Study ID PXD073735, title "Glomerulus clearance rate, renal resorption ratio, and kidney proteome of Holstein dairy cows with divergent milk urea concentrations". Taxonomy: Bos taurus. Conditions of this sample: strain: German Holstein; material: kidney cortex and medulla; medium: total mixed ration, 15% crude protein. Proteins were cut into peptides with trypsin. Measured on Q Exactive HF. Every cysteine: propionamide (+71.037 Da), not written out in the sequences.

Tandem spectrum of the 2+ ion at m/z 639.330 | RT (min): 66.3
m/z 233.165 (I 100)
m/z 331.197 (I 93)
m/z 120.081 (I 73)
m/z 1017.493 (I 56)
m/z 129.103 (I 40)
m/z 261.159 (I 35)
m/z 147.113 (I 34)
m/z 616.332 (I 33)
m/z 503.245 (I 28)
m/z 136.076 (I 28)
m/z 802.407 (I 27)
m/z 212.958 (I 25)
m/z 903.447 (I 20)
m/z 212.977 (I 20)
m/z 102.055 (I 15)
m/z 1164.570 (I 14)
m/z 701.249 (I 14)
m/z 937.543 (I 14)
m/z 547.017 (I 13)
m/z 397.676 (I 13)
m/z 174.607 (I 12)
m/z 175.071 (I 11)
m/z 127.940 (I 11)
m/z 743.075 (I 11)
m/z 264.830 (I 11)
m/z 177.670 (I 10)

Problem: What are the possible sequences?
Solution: {"IFNTWLGDPSK": "confident, 99%"}

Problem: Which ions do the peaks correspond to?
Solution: [(147.11, "y1"), (331.20, "y3"), (503.25, "y5"), (616.33, "y6"), (802.41, "y7"), (903.45, "y8"), (1017.49, "y9"), (1164.57, "y10"), (261.16, "b2"), (129.10, "y1-18"), (233.17, "a2"), (120.08, "Imm-F")]

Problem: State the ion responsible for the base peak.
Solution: At m/z 233.165 the ion is a2, which denotes the first 2 residues (IF), charge 1+, minus CO.

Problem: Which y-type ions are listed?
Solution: y1, y3, y5, y6, y7, y8, y9 and y10.

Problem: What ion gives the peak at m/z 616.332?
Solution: The peak at m/z 616.332 belongs to y6, i.e. the last 6 residues (LGDPSK), charge 1+.